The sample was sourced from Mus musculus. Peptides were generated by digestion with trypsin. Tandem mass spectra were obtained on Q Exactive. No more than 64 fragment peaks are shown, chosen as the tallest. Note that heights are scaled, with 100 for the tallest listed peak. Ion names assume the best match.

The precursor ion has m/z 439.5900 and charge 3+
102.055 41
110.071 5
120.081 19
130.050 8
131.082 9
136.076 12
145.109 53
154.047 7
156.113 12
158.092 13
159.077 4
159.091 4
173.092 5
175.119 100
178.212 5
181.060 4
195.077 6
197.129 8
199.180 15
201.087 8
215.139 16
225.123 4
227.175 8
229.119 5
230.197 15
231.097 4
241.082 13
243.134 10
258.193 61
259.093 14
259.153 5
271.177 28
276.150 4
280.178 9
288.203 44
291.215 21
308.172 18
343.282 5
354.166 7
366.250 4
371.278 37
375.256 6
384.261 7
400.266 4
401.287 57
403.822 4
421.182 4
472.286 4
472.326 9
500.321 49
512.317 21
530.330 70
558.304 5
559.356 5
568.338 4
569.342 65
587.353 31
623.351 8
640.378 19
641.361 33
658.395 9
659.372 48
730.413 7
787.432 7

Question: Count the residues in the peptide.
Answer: The peptide is 10 residues long.

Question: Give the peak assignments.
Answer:
175.119  y1
288.203  y2
401.287  y3
530.330  y4
659.372  y5
730.413  y6
258.193  b1
371.278  b2
500.321  b3
587.353  b4
658.395  b5
787.432  b6
158.092  y1-NH3
271.177  y2-NH3
384.261  y3-NH3
512.317  y4-H2O
641.361  y5-H2O
569.342  b4-H2O
640.378  b5-H2O
230.197  a1
343.282  a2
472.326  a3
559.356  a4
131.082  int(SA-CO)
159.077  int(SA)
173.092  int(AE-CO)
199.180  int(LI-CO)
201.087  int(AE)
215.139  int(IE-CO)
225.123  int(IE-H2O)
227.175  int(LI)
231.097  int(EE-CO)
241.082  int(EE-H2O)
243.134  int(IE)
259.093  int(EE)
102.055  immonium E
145.109  cleaved tag

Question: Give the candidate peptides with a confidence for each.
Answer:
#1 (itraq4)-LIESAEELIR [almost certain]

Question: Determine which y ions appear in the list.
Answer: y1, y2, y3, y4, y5 and y6.

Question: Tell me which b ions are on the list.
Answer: b1, b2, b3, b4, b5 and b6.

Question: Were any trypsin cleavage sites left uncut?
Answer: No missed sites.